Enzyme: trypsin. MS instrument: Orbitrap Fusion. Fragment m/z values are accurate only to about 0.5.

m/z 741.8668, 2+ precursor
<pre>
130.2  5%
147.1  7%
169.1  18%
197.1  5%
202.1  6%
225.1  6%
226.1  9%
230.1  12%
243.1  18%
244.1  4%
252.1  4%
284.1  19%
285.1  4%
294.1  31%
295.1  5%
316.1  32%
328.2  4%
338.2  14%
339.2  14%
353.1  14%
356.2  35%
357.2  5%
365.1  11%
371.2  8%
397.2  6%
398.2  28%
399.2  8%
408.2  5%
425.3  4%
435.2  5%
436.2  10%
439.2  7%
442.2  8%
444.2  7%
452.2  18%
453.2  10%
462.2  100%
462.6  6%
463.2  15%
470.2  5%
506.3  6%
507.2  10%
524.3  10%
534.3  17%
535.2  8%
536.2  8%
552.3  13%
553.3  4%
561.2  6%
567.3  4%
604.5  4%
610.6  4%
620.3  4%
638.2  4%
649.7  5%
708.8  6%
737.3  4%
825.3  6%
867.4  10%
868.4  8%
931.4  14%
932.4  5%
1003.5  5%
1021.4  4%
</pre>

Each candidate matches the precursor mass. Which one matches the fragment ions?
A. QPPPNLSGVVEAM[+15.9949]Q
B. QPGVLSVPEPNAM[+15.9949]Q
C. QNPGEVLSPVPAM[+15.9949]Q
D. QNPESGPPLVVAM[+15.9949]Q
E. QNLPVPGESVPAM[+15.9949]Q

Candidate E. Matched ions (b and y): 5 for A, 4 for B, 9 for C, 4 for D and 12 for E.

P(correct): 98%
Peak identities: y1 (147.1), b2-H2O (225.1), b2-NH3 (226.1), b2 (243.1), y2 (294.1), a3 (328.2), b3-H2O (338.2), b3-NH3 (339.2), b3 (356.2), b3+i (357.2), y3 (365.1), a4 (425.3), b4-H2O (435.2), b4-NH3 (436.2), y4-H2O (444.2), b4 (453.2), y4 (462.2), a5 (524.3), b5-H2O (534.3), b5 (552.3), b5+i (553.3), y5 (561.2), y9 (931.4), y9+i (932.4), b10-H2O (1003.5), b10 (1021.4)